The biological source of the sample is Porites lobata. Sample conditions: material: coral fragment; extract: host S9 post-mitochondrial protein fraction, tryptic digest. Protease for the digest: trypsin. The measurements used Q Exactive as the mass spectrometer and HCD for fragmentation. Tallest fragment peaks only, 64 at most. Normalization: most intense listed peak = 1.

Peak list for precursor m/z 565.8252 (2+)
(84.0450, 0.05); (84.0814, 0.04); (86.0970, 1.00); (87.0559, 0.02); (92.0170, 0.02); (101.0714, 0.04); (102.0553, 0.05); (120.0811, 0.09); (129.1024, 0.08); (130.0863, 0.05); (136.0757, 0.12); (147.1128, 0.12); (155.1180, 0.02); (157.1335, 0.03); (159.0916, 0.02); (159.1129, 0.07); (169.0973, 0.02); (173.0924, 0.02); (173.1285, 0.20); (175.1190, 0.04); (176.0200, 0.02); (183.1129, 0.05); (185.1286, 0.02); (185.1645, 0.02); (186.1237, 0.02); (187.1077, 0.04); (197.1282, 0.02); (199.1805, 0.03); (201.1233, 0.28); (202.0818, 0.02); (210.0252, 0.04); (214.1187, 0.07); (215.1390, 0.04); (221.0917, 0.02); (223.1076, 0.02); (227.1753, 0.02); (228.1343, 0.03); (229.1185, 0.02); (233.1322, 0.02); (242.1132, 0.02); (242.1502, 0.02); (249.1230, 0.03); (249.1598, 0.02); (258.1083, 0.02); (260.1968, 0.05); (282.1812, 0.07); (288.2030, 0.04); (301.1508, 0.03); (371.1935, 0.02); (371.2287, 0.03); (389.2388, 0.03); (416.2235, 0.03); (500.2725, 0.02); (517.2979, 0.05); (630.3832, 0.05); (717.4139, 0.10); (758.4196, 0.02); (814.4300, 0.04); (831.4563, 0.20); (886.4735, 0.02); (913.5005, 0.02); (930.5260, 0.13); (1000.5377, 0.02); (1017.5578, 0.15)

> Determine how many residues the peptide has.
Length: 10 residues.

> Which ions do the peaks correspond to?
m/z 147.1128: y1
m/z 260.1968: y2
m/z 389.2388: y3
m/z 517.2979: y4
m/z 630.3832: y5
m/z 717.4139: y6
m/z 831.4563: y7
m/z 930.5260: y8
m/z 1017.5578: y9
m/z 201.1233: b2
m/z 129.1024: y1-H2O
m/z 130.0863: y1-NH3
m/z 371.2287: y3-H2O
m/z 500.2725: y4-NH3
m/z 814.4300: y7-NH3
m/z 913.5005: y8-NH3
m/z 1000.5377: y9-NH3
m/z 183.1129: b2-H2O
m/z 282.1812: b3-H2O
m/z 173.1285: a2
m/z 159.1129: int SV-CO
m/z 169.0973: int SV-H2O
m/z 186.1237: int VN-CO
m/z 187.1077: int SV
m/z 202.0818: int NS
m/z 214.1187: int VN
m/z 242.1502: int LQ
m/z 258.1083: int QE
m/z 301.1508: int SVN
m/z 371.1935: int LQE
m/z 84.0450: imm(E-H2O)
m/z 84.0814: imm(K-NH3)
m/z 86.0970: imm(L/I)
m/z 87.0559: imm(N)
m/z 101.0714: imm(Q)
m/z 102.0553: imm(E)

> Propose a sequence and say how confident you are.
  ISVNSLQELK: 99%

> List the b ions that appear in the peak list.
b2.

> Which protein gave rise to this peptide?
Amine oxidase domain-containing protein (PLOB_00037913, A0ABN8P9T5), residues 318 to 327.